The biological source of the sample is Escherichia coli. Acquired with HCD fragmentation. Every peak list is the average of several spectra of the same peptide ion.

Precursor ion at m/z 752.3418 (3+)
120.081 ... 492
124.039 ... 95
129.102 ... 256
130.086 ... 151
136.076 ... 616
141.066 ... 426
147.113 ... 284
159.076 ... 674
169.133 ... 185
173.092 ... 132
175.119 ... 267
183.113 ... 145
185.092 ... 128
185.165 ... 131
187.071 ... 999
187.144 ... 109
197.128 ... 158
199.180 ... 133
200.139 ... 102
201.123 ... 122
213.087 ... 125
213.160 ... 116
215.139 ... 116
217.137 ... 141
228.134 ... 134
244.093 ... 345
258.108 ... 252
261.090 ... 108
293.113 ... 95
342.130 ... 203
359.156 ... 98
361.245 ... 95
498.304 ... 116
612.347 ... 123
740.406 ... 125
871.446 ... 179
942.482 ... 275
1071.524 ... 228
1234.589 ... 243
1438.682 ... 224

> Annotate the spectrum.
120.08 = imm F; 129.10 = y1-H2O; 130.09 = y1-NH3; 136.08 = imm Y; 147.11 = y1; 159.08 = a2; 187.07 = b2; 187.14 = internal-TI-CO; 197.13 = internal-TI-H2O; 215.14 = internal-TI; 244.09 = b3; 258.11 = internal-GEA; 261.09 = internal-EM; 293.11 = internal-YE; 361.25 = y3; 498.30 = y4; 612.35 = y5; 740.41 = y6; 871.45 = y7; 942.48 = y8; 1071.52 = y9; 1234.59 = y10; 1438.68 = y12

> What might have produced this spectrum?
GEGEAEMLGFYEAMQNHTIK (prob. 0.99)

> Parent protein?
Uncharacterized protein YbiB (ybiB, P30177), residues 53 to 72.

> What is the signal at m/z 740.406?
The peak at m/z 740.406 is y6: the last 6 residues (QNHTIK), charge 1+.